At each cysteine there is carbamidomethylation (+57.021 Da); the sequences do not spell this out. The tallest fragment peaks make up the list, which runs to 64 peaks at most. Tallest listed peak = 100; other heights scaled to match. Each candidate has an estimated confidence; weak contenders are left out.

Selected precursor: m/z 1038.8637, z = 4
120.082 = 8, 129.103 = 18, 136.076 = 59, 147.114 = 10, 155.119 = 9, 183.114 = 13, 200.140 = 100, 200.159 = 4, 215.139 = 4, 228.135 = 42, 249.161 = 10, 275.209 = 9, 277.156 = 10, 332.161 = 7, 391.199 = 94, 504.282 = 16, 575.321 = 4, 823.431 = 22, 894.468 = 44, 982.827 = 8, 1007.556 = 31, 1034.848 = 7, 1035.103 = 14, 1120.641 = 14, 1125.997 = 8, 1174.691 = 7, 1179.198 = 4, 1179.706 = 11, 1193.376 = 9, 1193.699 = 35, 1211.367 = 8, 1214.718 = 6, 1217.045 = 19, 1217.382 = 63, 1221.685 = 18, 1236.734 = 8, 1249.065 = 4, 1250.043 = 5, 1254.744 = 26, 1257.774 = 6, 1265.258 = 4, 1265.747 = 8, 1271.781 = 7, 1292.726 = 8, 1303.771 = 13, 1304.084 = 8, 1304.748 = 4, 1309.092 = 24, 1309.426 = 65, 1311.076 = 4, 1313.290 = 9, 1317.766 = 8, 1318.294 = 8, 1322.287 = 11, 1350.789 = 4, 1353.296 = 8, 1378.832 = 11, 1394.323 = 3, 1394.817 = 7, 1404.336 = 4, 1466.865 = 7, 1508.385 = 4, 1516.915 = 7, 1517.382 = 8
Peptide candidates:
* NLYIAGFSLLLSFLLRRLVTLISQQATLLASNEAFKK | high
Formula: C194H319N49O51
Calculated monoisotopic mass: 4151.3875 Da
Explained intensity: 71%
Protein: B-cell receptor-associated protein 31 (BCAP31, P51572)
Organism: Homo sapiens
Neutral mass: 4151.426 Da
Order not shown by the fragments: N1-L2, G6-S12, F13-A26, S31-F35
Identified fragments: y1 147.11, y2 275.21, y7 823.43, y8 894.47, y9 1007.56, y10 1120.64, y11 1221.69, y32³⁺ 1193.38, y33³⁺ 1217.05, y34³⁺ 1254.74, y35³⁺ 1309.09, b2 228.14, b3 391.20, b4 504.28, b5 575.32, b12 1292.73, b27²⁺ 1516.92, y1-H2O 129.10, b27-NH3²⁺ 1508.39, a2 200.14, int(TL) 215.14, int(LY-CO) 249.16, int(LY) 277.16, Imm-F 120.08, Imm-Y 136.08, y33³⁺ M+1 1217.38, y35³⁺ M+1 1309.43

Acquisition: Derived from Homo sapiens. Sample conditions: material: cell line; strain: OVCA433. Proteins were digested with trypsin. The fragmentation method was HCD.